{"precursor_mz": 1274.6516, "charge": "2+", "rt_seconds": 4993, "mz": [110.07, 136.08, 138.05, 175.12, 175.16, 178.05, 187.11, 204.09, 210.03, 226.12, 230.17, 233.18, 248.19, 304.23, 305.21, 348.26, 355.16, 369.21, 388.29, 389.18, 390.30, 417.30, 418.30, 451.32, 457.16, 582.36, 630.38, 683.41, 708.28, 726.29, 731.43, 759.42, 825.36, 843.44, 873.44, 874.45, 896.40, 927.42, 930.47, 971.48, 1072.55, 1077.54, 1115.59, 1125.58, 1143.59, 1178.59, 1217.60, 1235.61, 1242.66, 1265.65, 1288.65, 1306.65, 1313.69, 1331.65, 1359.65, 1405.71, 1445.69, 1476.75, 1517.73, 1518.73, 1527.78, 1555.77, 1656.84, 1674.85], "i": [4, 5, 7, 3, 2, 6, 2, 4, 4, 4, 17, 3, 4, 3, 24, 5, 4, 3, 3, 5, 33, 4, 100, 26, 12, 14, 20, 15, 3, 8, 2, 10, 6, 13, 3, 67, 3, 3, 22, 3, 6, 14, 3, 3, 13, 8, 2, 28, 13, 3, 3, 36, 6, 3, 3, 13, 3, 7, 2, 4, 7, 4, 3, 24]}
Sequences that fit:
1. [TMTpro]-LPDEDPTAVAGTFSC[Carbamidomethyl]TMK[TMTpro] [near certain, 99%]
Monoisotopic mass: 2547.2846 Da
Cleavages seen: 15 of 17
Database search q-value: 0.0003
Protein: Coatomer subunit gamma-2 (Copg2, Q9QXK3)
Residues: 709-726
Species: Mus musculus
Fragment matches:
ion	m/z
y1	451.32
y2	582.36
y3	683.41
y4	843.44
y5	930.47
y6	1077.54
y7	1178.59
y8	1235.61
y9	1306.65
y10	1405.71
y11	1476.75
y13	1674.85
b1	418.30
b3	630.38
b4	759.42
b5	874.45
b7	1072.55
b8	1143.59
b9	1242.66
b10	1313.69
y8-H2O	1217.60
y9-H2O	1288.65
y13-H2O	1656.84
b8-H2O	1125.58
a1	390.30
a4	731.43
a8	1115.59
prec-H2O^2	1265.65
PTAV internal	369.21
PDED internal	457.16
tag ion	305.21

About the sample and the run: Organisms in this study: Acyrthosiphon pisum and Mus musculus. Recorded for this sample: material: tissue membrane protein fraction (pooled TMT mix of six tissues); tmt channels: kidney, heart, brain, liver, brown adipose tissue, white adipose tissue (2 replicates each), tissue mixture; extract: SDC-ACE enriched de-palmitoylated peptides; method: TMTpro labelling, high pH RP fractionation, Orbitrap Exploris 480, HCD; fraction: high pH fraction 05. The sample was digested using trypsin. The fragments were produced by HCD.